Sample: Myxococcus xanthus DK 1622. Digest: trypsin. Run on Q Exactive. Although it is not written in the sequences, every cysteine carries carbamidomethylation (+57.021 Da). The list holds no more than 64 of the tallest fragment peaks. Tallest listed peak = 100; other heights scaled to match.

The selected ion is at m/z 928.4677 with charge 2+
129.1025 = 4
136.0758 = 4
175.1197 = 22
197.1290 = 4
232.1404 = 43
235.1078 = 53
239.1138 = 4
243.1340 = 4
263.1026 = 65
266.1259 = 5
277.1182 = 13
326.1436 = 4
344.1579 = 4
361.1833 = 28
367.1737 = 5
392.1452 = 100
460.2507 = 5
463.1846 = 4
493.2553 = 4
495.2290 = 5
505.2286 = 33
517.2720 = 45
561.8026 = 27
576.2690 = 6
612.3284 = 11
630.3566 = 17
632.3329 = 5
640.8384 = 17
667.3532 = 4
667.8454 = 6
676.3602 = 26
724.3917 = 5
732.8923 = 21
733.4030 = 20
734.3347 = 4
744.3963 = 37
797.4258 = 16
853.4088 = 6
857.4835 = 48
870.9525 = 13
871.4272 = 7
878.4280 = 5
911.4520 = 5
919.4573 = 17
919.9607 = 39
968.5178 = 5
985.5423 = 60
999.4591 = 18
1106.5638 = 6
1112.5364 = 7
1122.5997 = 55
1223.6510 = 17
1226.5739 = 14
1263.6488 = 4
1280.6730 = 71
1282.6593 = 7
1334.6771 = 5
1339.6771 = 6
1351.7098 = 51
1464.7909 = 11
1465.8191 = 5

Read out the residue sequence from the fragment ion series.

The precursor sits at m/z 928.4677 with charge 2+, so the neutral mass is 1854.921 Da.

y series, C-terminal residue first, counted from water plus a proton (19.018):
y1 175.1197: +156.1019 = R
y2 232.1404: +57.0207 = G
y3 361.1833: +129.0429 = E
y4 460.2507: +99.0674 = V
y5 517.2720: +57.0213 = G
y6 630.3566: +113.0846 = L/I
y7 744.3963: +114.0397 = N
y8 857.4835: +113.0872 = L/I
y9 985.5423: +128.0588 = Q
y10 1122.5997: +137.0574 = H
y11 1223.6510: +101.0513 = T
y12 1280.6730: +57.0220 = G
y13 1351.7098: +71.0368 = A
y14 1464.7909: +113.0811 = L/I
Final y -> MH+: 391.14 = an unassigned stretch

With a proton (1.007) as the starting point, the b ladder from the N-terminus reads:
b2 263.1026: +262.0953 = perhaps D + F, or M + M (order unknown)
b3 392.1452: +129.0426 = E
b4 505.2286: +113.0834 = L/I
b5 576.2690: +71.0404 = A
b7 734.3347: +158.0657 = perhaps A + S, or G + T (order unknown)
b9 999.4591: +265.1244 = perhaps H + Q (order unknown)
b10 1112.5364: +113.0773 = L/I
b11 1226.5739: +114.0375 = N

So far the sequence reads (262.0953 Da)ELAGTHQLNLGVEGR, with masses in place of the unread parts. L stands for leucine or isoleucine, which have the same mass.

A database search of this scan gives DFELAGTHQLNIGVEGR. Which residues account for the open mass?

262.0953 = DF (calculated 262.095)
Calculated mass 1854.922 Da; observed 1854.921 Da.

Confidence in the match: very strong
Peak labels: 175.1197 = y1; 232.1404 = y2; 235.1078 = a2; 239.1138 = int. TH; 243.1340 = int. EL; 263.1026 = b2; 266.1259 = int. HQ; 277.1182 = int. FE; 344.1579 = y3-NH3; 361.1833 = y3; 367.1737 = int. THQ; 392.1452 = b3; 460.2507 = y4; 493.2553 = int. HQLN; 505.2286 = b4; 517.2720 = y5; 561.8026 = y10 2+; 576.2690 = b5; 612.3284 = y11 2+; 630.3566 = y6; 640.8384 = y12 2+; 667.3532 = y13-H2O 2+; 667.8454 = y13-NH3 2+; 676.3602 = y13 2+; 724.3917 = y14-NH3 2+; 732.8923 = y14 2+; 734.3347 = b7; 744.3963 = y7; 797.4258 = y15 2+; 857.4835 = y8; 870.9525 = y16 2+; 919.4573 = p-H2O 2+; 919.9607 = p-NH3 2+; 968.5178 = y9-NH3; 985.5423 = y9; 999.4591 = b9; 1112.5364 = b10; 1122.5997 = y10; 1223.6510 = y11; 1226.5739 = b11; 1263.6488 = y12-NH3; 1280.6730 = y12; 1334.6771 = y13-NH3; 1351.7098 = y13; 1464.7909 = y14